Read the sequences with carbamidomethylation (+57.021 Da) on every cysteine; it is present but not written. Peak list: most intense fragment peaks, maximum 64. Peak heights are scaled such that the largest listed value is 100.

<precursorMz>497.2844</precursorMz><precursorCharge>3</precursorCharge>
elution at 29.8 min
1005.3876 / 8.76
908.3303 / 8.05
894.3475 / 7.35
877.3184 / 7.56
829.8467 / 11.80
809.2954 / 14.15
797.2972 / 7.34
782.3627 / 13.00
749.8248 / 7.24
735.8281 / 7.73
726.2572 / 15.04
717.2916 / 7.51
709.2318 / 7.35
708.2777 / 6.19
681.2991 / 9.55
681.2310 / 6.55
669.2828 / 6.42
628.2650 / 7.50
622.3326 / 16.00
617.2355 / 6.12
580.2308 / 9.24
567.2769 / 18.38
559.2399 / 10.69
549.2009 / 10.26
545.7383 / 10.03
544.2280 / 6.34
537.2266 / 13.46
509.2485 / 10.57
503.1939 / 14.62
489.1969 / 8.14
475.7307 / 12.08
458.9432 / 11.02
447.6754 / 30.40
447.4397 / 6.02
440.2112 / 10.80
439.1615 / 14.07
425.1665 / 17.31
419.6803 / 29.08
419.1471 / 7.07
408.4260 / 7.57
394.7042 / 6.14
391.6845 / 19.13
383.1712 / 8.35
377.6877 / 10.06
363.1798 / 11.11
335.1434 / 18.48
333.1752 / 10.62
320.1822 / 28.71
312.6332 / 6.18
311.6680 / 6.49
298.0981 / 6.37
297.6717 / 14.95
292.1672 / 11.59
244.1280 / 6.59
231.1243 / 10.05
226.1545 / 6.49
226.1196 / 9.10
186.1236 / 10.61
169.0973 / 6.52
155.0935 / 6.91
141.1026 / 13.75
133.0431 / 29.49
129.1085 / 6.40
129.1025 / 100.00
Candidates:
1. DGGKPKIKVAYKGE (prob. 0.60)
Measured neutral mass: 1488.831 Da
Peak labels:
y3 333.1752
y5 567.2769
y13³⁺ 458.9432
b6²⁺ 292.1672

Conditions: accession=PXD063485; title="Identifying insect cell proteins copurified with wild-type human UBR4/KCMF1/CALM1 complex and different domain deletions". Source species: Trichoplusia ni. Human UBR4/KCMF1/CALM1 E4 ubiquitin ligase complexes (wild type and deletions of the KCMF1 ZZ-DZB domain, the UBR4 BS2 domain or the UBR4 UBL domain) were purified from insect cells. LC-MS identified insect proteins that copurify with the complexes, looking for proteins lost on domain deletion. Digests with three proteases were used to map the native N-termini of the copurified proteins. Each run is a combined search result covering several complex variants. Sample details: strain: High Five cells; material: purified recombinant human UBR4/KCMF1/CALM1 complex with copurified insect proteins; extract: HisTrap affinity and size-exclusion purification. Peptides were produced with Asp-N as the protease. Acquisition details: instrument Orbitrap Exploris 480, fragmentation HCD.